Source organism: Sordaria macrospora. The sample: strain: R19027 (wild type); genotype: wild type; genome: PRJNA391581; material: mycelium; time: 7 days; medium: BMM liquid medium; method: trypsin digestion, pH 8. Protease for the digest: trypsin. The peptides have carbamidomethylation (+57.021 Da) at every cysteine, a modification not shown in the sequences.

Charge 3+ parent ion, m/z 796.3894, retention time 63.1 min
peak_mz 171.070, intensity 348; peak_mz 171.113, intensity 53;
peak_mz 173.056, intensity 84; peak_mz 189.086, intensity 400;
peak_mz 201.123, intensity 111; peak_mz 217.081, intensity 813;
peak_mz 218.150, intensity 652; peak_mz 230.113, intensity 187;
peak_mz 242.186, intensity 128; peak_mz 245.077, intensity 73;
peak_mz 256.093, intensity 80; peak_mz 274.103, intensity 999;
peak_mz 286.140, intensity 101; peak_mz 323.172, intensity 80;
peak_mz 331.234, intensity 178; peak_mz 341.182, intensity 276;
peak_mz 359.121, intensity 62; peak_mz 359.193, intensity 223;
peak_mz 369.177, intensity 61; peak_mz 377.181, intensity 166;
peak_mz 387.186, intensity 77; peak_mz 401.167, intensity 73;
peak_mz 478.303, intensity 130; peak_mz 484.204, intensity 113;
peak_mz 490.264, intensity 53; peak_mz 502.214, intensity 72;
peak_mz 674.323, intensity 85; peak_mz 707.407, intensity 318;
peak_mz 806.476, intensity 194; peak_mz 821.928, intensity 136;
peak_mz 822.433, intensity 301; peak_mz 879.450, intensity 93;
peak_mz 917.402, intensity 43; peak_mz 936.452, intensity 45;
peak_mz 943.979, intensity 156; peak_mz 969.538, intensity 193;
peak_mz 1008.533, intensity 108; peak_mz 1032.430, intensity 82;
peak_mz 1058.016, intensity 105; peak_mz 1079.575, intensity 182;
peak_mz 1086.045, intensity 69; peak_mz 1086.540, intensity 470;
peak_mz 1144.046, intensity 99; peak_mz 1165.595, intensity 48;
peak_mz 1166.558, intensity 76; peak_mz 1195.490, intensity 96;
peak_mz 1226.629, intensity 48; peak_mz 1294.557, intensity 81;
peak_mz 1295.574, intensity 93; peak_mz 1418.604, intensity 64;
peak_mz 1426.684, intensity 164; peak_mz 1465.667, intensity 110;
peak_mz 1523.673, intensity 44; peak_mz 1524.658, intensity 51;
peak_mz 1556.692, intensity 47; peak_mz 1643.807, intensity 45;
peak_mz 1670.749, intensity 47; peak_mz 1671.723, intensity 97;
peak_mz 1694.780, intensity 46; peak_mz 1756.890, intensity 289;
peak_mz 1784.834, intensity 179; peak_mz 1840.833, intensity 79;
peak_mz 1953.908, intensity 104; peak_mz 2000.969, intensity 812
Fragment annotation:
* 218.150 = y2 +KA
* 331.234 = y3 +I
* 478.303 = y4 +F
* 707.407 = y6 +TQ
* 806.476 = y7 +V
* 969.538 = y8 +Y
* 1226.629 = y10 +QE
* 821.928 = y13++ +PYR
* 1756.890 = y14 +N
* 2000.969 = y16 +DE
* 1086.045 = y18++ +GL
* 217.081 = b2 +TD
* 274.103 = b3 +G
* 387.186 = b4 +L
* 502.214 = b5 +D
* 1418.604 = b12
* 201.123 = y2-NH3
* 256.093 = b3-H2O
* 369.177 = b4-H2O
* 484.204 = b5-H2O
* 189.086 = a2
* 359.193 = a4
* 171.113 = internal-GL
* 173.056 = internal-DG
* 230.113 = internal-TQ
* 242.186 = internal-IK
* 245.077 = internal-DE
* 286.140 = internal-DGL
* 359.121 = internal-DEN
* 377.181 = internal-TQF
* 401.167 = internal-DGLD
* 490.264 = internal-TQFI
* 674.323 = internal-PYRQE
Peptide: TDGLDENPYRQEYVTQFIKA (prob. 99%)
Mods: none | Molecular formula: C106H159N27O36 | Calculated monoisotopic mass: 2386.1441 Da | Mass error: +0.9 ppm | Intensity explained: 65% | Backbone bonds with an ion: 13 of 19 | Protein: Acireductone dioxygenase (ADI1, A0A8S8ZF69) | Species: Sordaria macrospora